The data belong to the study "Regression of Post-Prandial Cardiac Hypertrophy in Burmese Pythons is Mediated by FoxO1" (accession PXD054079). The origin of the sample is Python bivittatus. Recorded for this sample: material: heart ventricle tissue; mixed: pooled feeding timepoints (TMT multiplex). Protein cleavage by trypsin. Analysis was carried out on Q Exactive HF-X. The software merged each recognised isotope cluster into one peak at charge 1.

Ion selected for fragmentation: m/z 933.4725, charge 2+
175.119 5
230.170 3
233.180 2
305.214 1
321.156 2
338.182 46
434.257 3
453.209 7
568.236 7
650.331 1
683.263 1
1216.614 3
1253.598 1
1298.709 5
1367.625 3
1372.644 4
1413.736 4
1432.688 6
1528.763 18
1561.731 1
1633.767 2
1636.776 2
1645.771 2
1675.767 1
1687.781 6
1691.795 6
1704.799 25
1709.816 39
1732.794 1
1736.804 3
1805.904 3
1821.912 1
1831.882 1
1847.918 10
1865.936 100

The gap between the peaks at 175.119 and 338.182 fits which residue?
Difference 163.063, in line with tyrosine (Y) (residue mass 163.063).

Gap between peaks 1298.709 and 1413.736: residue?
Delta = 115.027; match: aspartate (D) (residue mass 115.027).

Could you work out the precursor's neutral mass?
Neutral mass: 1864.930 Da; formula: (m/z − 1.00728) × 2.

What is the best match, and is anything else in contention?
[+304.2071]-ESETK[+304.2071]DDDYR
Confidence: 99%

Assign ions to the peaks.
mz,ion
175.12,y1
305.21,intact tag
321.16,y2-17
338.18,y2
434.26,b1
453.21,y3
568.24,y4
650.33,b3
683.26,y5
1216.61,y7
1298.71,b6
1413.74,b7
1432.69,y9
1528.76,b8
1865.94,prec

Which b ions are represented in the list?
b1, b3, b6, b7 and b8.

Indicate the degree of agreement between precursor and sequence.
From the calculated m/z, 933.4723, an error of +0.2 ppm follows.